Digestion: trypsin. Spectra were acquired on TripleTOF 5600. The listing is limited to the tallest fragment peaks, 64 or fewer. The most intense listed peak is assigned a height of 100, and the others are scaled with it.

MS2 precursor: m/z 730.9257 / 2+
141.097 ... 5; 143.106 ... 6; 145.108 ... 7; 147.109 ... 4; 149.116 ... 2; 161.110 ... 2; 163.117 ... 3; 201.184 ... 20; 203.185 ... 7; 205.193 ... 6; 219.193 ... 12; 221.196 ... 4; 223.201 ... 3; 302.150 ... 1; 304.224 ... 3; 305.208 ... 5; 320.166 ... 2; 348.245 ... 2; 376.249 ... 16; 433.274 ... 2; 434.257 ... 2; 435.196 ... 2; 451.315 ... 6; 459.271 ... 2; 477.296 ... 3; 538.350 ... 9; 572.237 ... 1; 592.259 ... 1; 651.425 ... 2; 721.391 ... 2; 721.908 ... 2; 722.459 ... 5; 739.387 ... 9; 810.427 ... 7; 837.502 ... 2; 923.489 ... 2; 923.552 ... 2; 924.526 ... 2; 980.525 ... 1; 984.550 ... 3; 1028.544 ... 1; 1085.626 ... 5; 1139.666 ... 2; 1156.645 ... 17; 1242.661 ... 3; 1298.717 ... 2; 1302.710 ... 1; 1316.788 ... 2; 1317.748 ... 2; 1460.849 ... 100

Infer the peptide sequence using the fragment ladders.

Precursor neutral mass is 1459.837 Da (m/z 730.9257, charge state 2+).

y series read C-terminus first; origin at water plus a proton (19.018):
y1 451.315: +432.297 = K(+304.21)
y2 538.350: +87.035 = S
y3 651.425: +113.075 = L/I
y4 722.459: +71.034 = A
y5 837.502: +115.043 = D
y7 1085.626: +248.124 = maybe F + T; order not shown
Subtracting the last y ion from MH+: 375.22 = A with the terminal +304.21

Reading the b ions from the N-terminus, with a proton (1.007) as the start:
b1 376.249: +375.242 = A with the terminal +304.21
b2 477.296: +101.047 = T
b4 739.387: +262.091 = maybe C(+45.99) + L/I, or D + F, or M + M; order not shown
b5 810.427: +71.040 = A
Between the last b ion and the whole peptide (MH+ - H2O): 632.41 = a stretch of undetermined residues

Joining the ladders at b 477.296 and y 837.502: 147.05 = F

[+304.2054]-ATFDAISK[+304.2054], calculated mass 1459.850 Da, is the peptide that was matched. Caveat: nothing in these steps tells L from I.

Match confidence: 90%
Peaks accounted for: y1 +K[+304.2054] 451.315, y2 +S 538.350, y3 +I 651.425, y4 +A 722.459, y5 +D 837.502, y6 +F 984.550, y7 +T 1085.626, b1 +[+304.2054]-A 376.249, b2 +T 477.296, b4 +FD 739.387, b5 +A 810.427, b4-H2O 721.391, precursor 1460.849